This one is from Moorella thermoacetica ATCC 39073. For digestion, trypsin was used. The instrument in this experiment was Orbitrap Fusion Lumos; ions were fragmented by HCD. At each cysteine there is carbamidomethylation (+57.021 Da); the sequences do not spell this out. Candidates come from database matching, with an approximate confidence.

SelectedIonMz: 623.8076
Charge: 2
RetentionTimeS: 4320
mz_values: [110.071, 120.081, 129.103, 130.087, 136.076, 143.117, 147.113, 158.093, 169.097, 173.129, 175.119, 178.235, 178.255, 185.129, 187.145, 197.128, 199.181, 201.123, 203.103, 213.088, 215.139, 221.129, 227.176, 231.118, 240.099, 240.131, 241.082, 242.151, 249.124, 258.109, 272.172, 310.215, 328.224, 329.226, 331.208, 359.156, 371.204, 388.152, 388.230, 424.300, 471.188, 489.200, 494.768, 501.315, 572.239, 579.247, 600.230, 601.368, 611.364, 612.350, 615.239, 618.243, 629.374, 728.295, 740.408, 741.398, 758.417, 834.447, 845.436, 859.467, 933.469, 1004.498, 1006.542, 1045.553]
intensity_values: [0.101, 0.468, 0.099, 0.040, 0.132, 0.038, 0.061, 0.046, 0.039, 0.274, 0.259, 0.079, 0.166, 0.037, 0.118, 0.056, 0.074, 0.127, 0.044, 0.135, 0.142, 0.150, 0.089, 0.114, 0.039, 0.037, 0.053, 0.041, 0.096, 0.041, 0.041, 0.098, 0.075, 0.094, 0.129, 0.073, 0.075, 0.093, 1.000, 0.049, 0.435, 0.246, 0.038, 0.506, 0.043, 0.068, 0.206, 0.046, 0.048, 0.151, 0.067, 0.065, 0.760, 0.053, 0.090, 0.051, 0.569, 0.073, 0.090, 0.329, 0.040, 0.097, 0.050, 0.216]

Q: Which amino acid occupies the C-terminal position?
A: It is arginine (R).

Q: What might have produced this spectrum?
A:
#1 [-17.0265]-QEFTEQIGGVR | almost certain

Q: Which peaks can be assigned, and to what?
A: immonium F 120.081 | y1-NH3+ 158.093 | y1+ 175.119 | a2+ 213.088 | FT-CO internal 221.129 | EQ-H2O internal 240.099 | b2+ 241.082 | QI internal 242.151 | FT internal 249.124 | EQ internal 258.109 | y3+ 331.208 | TEQ internal 359.156 | y4-NH3+ 371.204 | b3+ 388.152 | y4+ 388.230 | b4-H2O+ 471.188 | b4+ 489.200 | y9-H2O++ 494.768 | y5+ 501.315 | b5-H2O+ 600.230 | y6-NH3+ 612.350 | b5+ 618.243 | y6+ 629.374 | b6-H2O+ 728.295 | y7-H2O+ 740.408 | y7-NH3+ 741.398 | y7+ 758.417 | y8+ 859.467 | y9+ 1006.542

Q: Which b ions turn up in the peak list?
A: b2, b3, b4 and b5.

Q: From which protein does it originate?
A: Apolipoprotein A1/A4/E domain protein (Moth_0730, Q2RKJ1), residues 90 to 100; number of other genes with the same peptide: 2.

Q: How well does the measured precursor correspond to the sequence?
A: The error is +1.3 ppm, given a calculated m/z of 623.8068.